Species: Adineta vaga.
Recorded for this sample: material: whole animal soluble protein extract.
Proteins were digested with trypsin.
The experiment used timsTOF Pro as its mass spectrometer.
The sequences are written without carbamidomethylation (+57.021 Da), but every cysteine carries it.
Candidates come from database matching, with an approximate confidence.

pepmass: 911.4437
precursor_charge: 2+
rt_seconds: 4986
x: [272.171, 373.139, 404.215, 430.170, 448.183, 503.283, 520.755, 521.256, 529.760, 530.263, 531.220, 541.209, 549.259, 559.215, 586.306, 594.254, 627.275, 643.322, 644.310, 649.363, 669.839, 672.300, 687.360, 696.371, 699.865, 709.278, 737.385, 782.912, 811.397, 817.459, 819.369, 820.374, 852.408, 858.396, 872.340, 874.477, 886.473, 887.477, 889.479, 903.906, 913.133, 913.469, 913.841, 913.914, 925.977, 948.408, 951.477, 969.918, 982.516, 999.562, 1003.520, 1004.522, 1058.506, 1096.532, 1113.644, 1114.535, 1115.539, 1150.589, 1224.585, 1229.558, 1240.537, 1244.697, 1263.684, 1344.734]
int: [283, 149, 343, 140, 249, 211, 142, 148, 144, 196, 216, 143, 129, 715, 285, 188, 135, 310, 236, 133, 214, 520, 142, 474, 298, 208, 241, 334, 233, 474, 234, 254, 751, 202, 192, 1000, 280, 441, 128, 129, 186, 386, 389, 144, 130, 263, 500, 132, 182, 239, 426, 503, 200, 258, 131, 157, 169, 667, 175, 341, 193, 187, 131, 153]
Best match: AGDEWLFEGPATYIPR 0.99
Modified residues: none
Formula: C85H120N20O25
Precursor mass error: -0.3 ppm
Explained intensity: 33%
Bonds covered: 8 of 15
Precursor neutral mass: 1820.873 Da
Order taken from the database: A1-E4, P10-A11, T12-I14, P15-R16
Marked peaks:
- 272.171: y2
- 373.139: b4
- 531.220: a5
- 541.209: b5-H2O
- 559.215: b5
- 649.363: y5
- 672.300: b6
- 817.459: y7
- 819.369: b7
- 874.477: y8
- 948.408: b8
- 1003.520: y9
- 1004.522: y9 13C
- 1150.589: y10
- 1263.684: y11